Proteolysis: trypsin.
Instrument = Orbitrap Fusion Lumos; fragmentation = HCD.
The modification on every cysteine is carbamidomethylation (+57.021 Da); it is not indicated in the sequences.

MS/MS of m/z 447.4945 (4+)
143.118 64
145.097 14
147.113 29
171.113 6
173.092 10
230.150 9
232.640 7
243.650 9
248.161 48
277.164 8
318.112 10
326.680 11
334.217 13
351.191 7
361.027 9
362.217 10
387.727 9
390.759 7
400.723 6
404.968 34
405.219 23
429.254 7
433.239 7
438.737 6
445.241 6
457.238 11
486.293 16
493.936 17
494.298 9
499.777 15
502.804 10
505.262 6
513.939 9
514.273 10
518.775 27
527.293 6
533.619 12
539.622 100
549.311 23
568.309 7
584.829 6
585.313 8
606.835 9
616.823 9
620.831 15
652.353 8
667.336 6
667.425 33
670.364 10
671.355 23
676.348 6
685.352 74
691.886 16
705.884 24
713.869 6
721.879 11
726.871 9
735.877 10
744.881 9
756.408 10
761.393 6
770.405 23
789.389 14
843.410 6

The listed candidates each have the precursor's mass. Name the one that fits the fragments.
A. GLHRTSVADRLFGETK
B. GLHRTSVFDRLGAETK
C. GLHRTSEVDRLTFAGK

Best fit: B

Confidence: high
Peak assignments: 147.113 -> y1+, 248.161 -> y2+, 505.262 -> y5+, 387.727 -> y7++, 445.241 -> y8++, 518.775 -> y9++, 568.309 -> y10++, 493.936 -> y13+++, 539.622 -> y14+++, 404.968 -> y14++++, 433.239 -> y15++++, 171.113 -> b2+, 232.640 -> b4++, 652.353 -> b6+, 326.680 -> b6++, 585.313 -> b10++, 670.364 -> b12++, 705.884 -> b13++, 770.405 -> b14++, 513.939 -> b14+++, 230.150 -> y2-H2O+, 761.393 -> b14-H2O++, 143.118 -> a2+, 405.219 -> y14++++ 13C, 514.273 -> b14+++ 13C